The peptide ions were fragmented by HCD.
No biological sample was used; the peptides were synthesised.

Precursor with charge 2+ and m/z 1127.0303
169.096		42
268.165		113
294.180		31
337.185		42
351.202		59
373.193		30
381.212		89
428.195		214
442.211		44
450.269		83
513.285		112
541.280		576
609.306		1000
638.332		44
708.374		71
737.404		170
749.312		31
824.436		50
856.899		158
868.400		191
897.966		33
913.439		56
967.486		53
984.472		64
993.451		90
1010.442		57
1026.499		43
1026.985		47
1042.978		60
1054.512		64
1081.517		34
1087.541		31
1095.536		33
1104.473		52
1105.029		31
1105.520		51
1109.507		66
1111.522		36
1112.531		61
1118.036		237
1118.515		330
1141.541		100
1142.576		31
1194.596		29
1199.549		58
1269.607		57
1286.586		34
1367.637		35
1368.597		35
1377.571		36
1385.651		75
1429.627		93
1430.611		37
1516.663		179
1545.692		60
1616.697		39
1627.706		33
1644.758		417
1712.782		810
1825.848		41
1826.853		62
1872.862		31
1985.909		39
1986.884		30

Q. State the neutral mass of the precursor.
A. Subtract 1.00728 from the m/z and multiply the result by 2: 2252.046 Da.

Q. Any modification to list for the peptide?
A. Yes, modified as follows: carbamidomethylation on C4, carbamidomethylation on C9 and carbamidomethylation on C14.

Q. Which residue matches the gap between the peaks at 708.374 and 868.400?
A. Here the gap is 160.026, a match for cysteine (C) with carbamidomethylation with its residue mass of 160.031.

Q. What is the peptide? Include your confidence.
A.
#1 PAVC[Carbamidomethyl]LPVSC[Carbamidomethyl]QSSVC[Carbamidomethyl]VPMSFK [near certain, 99%]

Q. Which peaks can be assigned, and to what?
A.
| m/z | ion |
|---|---|
| 169.10 | b2 |
| 268.17 | b3 |
| 294.18 | y2 |
| 373.19 | int VC[Carbamidomethyl]L |
| 381.21 | y3 |
| 428.20 | b4 |
| 513.29 | a5 |
| 541.28 | b5 |
| 609.31 | y5 |
| 638.33 | b6 |
| 708.37 | y6 |
| 737.40 | b7 |
| 824.44 | b8 |
| 856.90 | y15^2 |
| 868.40 | y7 |
| 913.44 | y16^2 |
| 967.49 | y8 |
| 984.47 | b9 |
| 993.45 | y17^2 |
| 1042.98 | y18^2 |
| 1054.51 | y9 |
| 1112.53 | b10 |
| 1118.04 | parent-H2O^2 |
| 1118.52 | parent-NH3^2 |
| 1141.54 | y10 |
| 1199.55 | b11 |
| 1269.61 | y11 |
| 1286.59 | b12 |
| 1367.64 | b13-H2O |
| 1385.65 | b13 |
| 1429.63 | y12 |
| 1516.66 | y13 |
| 1545.69 | b14 |
| 1627.71 | b15-NH3 |
| 1644.76 | b15 |
| 1712.78 | y15 |
| 1825.85 | y16 |
| 1826.85 | y16+i |
| 1872.86 | b17 |
| 1985.91 | y17 |

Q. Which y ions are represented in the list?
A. y2, y3, y5, y6, y7, y8, y9, y10, y11, y12, y13, y15, y16, y17 and y18.

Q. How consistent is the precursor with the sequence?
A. The expected m/z is 1127.0304, making the error -0.1 ppm.

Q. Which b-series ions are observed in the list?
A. b2, b3, b4, b5, b6, b7, b8, b9, b10, b11, b12, b13, b14, b15 and b17.

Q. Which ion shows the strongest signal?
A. The peak at m/z 609.306 is the ion y5, which here means the last 5 residues (PMSFK), charge 1+.